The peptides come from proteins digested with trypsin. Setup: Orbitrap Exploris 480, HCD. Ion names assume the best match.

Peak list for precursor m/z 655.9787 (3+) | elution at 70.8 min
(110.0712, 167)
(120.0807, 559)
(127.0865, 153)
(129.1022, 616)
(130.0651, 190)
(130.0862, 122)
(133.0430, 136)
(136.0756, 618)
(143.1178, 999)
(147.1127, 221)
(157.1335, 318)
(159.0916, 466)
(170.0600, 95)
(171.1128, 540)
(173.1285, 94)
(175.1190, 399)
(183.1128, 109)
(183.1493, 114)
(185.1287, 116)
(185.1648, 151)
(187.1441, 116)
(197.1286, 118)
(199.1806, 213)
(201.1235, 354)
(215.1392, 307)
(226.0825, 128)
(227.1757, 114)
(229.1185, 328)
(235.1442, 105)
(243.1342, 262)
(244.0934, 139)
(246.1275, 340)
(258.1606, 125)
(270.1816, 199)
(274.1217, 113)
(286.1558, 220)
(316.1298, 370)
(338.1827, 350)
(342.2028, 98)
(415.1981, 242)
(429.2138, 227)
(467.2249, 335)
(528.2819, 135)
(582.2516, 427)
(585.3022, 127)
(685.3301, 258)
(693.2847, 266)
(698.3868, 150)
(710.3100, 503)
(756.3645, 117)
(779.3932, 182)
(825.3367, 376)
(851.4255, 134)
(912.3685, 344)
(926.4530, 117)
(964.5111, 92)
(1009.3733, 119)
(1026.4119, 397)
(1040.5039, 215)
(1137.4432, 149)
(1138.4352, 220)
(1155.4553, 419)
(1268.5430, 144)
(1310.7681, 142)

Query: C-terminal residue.
R (arginine).

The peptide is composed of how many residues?
16 residues in total.

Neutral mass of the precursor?
The expression (m/z − 1.00728) × 3 evaluates to 1964.914 Da.

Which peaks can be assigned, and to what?
y1 175.12 | y2 338.18 | y3 467.22 | y4 582.25 | y5 710.31 | y6 825.34 | y7 912.37 | y8 1026.41 | y9 1155.46 | y10 1268.54 | b2 171.11 | b3 270.18 | b5 585.30 | b6 698.39 | y5-NH3 693.28 | y9-H2O 1137.44 | y9-NH3 1138.44 | a2 143.12 | int. LI-CO 199.18 | int. EL-CO 215.14 | int. EN-H2O 226.08 | int. LI 227.18 | int. EL 243.13 | int. EN 244.09 | int. VW-CO 258.16 | int. VW 286.16 | int. WE 316.13 | int. VWE 415.20 | int. WEL 429.21 | int. IVWE 528.28 | imm Y 136.08 | imm W 159.09

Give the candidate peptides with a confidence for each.
GIVWELIENSDQDEYR, probability 0.99

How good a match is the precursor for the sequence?
Taking 655.9778 as the calculated m/z, the error equals +1.4 ppm.

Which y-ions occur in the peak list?
y1, y2, y3, y4, y5, y6, y7, y8, y9 and y10.

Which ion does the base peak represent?
The peak at m/z 143.1178 belongs to a2, i.e. the first 2 residues (GI), charge 1+, minus CO.